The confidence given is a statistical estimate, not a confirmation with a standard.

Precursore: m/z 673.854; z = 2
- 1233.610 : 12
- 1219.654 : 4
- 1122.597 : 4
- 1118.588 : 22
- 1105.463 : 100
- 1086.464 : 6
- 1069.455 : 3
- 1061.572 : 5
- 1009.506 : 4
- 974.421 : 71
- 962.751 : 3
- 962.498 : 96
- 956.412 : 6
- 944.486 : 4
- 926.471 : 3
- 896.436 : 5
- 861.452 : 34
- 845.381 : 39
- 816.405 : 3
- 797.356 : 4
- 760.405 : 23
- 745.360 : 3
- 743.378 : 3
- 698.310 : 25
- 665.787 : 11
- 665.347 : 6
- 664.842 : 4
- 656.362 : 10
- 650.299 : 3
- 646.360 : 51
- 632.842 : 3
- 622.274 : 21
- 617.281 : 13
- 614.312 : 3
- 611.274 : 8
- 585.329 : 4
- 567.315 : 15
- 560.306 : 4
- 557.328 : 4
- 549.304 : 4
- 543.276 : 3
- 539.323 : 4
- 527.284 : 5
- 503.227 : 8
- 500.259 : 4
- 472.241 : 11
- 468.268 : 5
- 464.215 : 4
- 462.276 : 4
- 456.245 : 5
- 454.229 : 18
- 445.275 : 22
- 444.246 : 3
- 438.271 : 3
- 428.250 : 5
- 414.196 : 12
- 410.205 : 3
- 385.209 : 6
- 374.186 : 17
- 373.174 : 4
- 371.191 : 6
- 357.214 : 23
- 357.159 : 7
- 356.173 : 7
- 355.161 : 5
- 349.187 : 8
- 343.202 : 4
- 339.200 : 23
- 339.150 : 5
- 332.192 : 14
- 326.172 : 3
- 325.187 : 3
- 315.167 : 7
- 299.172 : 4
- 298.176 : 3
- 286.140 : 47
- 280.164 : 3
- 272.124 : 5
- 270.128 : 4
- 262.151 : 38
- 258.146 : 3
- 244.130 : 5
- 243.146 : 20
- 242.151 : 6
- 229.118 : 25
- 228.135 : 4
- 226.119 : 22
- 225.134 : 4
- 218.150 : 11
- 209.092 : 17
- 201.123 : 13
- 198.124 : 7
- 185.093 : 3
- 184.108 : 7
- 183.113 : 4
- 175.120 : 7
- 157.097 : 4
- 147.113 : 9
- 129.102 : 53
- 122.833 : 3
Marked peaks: y1 +K 147.113 | y2 +A 218.150 | y3 +M 349.187 | y4 +L 462.276 | y5 +S 549.304 | y6 +P 646.360 | y7 +N 760.405 | y8 +T 861.452 | y9 +T 962.498 | y10 +V 1061.572 | y11 +G 1118.588 | y12 +D 1233.610 | b2 +LD 229.118 | b3 +G 286.140 | b4 +V 385.209 | y1-H2O 129.102 | y6-NH3²⁺ 315.167 | y7-NH3 743.378 | y9-H2O 944.486 | a2 201.123 | a3 258.146 | a4 357.214 | prec-H2O²⁺ 664.842 | internal DGV 272.124 | internal PSL-H2O 280.164 | internal PSL 298.176 | internal DGVT 373.174 | internal TTNP 414.196 | prec-H2O²⁺ isotope 665.347
Interpretation: LDGVTTNPSLMAK (confidence 99%)
PTMs: none
Formula: C57H99N15O20S
Theoretical neutral mass: 1345.6912 Da
Protein match: Probable transaldolase (tal, F0R9Y7)
Termini: one end was not made by the enzyme
Order taken from the database: none

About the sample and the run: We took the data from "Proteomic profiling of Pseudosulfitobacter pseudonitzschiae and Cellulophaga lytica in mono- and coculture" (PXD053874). Species listed for the study: Cellulophaga lytica and Pseudosulfitobacter pseudonitzschiae. Sample conditions: material: cells from agar colonies; medium: RMAR agar (1.2% agar). The digesting enzyme was trypsin. The mass spectrometer used was Orbitrap Exploris 480, with HCD as the fragmentation method.